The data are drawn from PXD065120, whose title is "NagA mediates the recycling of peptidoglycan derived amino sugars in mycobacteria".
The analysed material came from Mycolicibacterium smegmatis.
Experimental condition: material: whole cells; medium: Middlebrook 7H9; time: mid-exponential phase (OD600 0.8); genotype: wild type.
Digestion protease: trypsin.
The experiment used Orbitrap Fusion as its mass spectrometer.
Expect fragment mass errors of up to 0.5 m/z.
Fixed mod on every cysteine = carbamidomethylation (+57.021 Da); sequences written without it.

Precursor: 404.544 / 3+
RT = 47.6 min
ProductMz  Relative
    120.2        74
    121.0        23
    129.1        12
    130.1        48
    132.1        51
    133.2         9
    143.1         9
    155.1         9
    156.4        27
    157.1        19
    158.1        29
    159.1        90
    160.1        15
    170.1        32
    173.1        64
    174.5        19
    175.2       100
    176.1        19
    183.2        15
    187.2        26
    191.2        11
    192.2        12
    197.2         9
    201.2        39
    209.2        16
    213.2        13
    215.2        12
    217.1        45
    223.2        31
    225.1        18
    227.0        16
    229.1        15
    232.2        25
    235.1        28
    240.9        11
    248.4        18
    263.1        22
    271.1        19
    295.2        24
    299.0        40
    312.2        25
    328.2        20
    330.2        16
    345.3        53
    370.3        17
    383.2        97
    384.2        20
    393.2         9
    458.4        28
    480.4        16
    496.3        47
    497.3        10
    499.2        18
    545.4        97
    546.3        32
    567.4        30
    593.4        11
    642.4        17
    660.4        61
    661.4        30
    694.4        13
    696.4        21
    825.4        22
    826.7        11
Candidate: WTVEEAIAHR, 99%
Modifications: none
Explained intensity: 30%
Taxon: Mycolicibacterium smegmatis
Observed mass: 1210.610 Da
Annotation: y1-H2O or y2^2 at 157.1; y1-NH3 at 158.1; immonium W at 159.1; y1 at 175.2; y3^2 at 192.2; y2-NH3 at 295.2; y2 at 312.2; y3 at 383.2; y3 iso1 at 384.2; y4 at 496.3; y4 iso1 at 497.3; y5 at 567.4; y6 at 696.4; y7 at 825.4